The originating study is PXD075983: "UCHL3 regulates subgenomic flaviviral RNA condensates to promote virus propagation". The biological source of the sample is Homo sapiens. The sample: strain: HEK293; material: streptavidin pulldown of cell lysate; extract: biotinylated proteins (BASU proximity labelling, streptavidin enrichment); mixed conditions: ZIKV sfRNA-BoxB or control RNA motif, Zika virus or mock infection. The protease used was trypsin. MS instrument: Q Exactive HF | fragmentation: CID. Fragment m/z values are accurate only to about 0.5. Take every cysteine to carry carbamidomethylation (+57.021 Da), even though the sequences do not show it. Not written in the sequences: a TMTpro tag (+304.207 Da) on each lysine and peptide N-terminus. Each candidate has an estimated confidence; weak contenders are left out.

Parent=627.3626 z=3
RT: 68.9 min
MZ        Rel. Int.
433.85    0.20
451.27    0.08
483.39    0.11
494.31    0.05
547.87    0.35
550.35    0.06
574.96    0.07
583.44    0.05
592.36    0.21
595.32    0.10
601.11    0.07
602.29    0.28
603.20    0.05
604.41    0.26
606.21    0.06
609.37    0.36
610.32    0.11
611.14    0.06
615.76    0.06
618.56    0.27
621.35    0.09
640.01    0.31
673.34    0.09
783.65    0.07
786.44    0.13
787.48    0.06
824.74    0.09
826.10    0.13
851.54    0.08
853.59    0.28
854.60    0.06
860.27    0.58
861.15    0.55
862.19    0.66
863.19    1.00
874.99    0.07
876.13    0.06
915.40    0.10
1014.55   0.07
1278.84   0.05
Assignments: 433.85 b(2)++, 483.39 b(3)++, 547.87 b(4)++, 602.29 y(6), 603.20 y(6) isotope, 604.41 b(5)++, 621.35 precursor-H2O+++, 640.01 b(6)++, 673.34 y(7), 786.44 y(8), 787.48 y(8) isotope, 853.59 b(11)++, 915.40 y(9), 1014.55 y(10), 1278.84 b(6)
Peptide candidates:
1. KEVELAPGASDR, 0.99
Modifications: only the fixed ones
Calculated monoisotopic mass: 1879.0660 Da
Backbone bonds with an ion: 6 of 11
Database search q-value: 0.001
From protein: Protein-glutamine gamma-glutamyltransferase K (TGM1, P22735)
Order not shown by the fragments: K1-E2, P7-D11